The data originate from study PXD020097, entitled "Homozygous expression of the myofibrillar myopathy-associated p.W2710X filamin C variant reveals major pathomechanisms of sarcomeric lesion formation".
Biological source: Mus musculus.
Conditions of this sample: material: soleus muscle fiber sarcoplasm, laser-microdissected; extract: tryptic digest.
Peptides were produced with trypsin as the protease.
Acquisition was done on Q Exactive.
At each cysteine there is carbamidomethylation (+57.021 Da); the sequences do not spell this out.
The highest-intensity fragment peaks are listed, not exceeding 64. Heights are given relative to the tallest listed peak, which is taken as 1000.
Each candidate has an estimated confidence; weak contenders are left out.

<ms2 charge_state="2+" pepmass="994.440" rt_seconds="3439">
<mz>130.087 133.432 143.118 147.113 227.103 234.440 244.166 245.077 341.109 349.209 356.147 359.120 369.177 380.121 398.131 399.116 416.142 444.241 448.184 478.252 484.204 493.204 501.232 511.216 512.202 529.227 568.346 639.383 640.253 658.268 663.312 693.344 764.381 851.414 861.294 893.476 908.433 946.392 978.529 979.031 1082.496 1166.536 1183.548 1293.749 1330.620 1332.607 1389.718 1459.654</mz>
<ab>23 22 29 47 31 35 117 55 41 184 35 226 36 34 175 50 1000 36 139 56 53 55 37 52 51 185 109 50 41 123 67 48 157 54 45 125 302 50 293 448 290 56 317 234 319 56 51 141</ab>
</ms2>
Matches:
1. S[+27.9949]ENGLEFTSSGSANTETTK: 0.45
2. [+27.9949]-SENGLEFTSSGSANTETTK: 0.40
Protein's organism: Mus musculus
Labelled peaks for the first candidate: b4 = 416.142, y13 = 1330.620, y12 = 1183.548, y9 = 908.433, y11 = 1082.496, b3 = 359.120, b5 = 529.227, y3 = 349.209, b4-H2O = 398.131, y7 = 764.381, y14 = 1459.654, b6 = 658.268, y4 = 478.252, b2 = 245.077, y8 = 851.414, b5-H2O = 511.216, b5-NH3 = 512.202, b4-NH3 = 399.116, y6 = 693.344, y1 = 147.113, b3-H2O = 341.109, b6-H2O = 640.253, a5 = 501.232, y1-NH3 = 130.087